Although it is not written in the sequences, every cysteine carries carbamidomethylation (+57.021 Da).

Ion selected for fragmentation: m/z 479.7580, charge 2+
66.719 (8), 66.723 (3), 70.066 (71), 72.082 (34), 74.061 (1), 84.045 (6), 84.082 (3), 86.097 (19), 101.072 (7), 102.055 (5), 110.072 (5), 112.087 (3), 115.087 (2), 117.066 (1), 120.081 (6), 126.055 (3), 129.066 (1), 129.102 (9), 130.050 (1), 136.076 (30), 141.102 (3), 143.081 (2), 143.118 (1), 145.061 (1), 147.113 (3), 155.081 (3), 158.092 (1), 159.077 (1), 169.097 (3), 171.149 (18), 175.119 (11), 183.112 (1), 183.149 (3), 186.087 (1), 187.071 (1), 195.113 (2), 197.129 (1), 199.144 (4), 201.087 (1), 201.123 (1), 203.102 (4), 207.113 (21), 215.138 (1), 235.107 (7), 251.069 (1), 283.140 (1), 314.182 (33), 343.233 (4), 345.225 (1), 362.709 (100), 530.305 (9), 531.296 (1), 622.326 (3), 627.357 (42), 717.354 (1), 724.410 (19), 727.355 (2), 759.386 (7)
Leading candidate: EAREQLGR
P(correct): 50%
Could also be: YAPPGQAVR, probability 25%; other, probability 25%
The fragments do not clearly separate these candidates.
Precursor neutral mass: 957.501 Da
Annotation (first sequence):
175.119 y1 +R
345.225 y3 +LG
201.087 b2 +EA
158.092 y1-NH3
235.107 b4-NH3 2+
102.055 a1
84.045 imm. E-H2O
86.097 imm. L/I
101.072 imm. Q
112.087 imm. R-NH3

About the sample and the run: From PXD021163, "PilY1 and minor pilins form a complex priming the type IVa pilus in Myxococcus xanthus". The origin of the sample is Myxococcus xanthus DK 1622. Sample details: strain: DK1622 derivative. Digestion was done with trypsin. Acquisition was done on Q Exactive.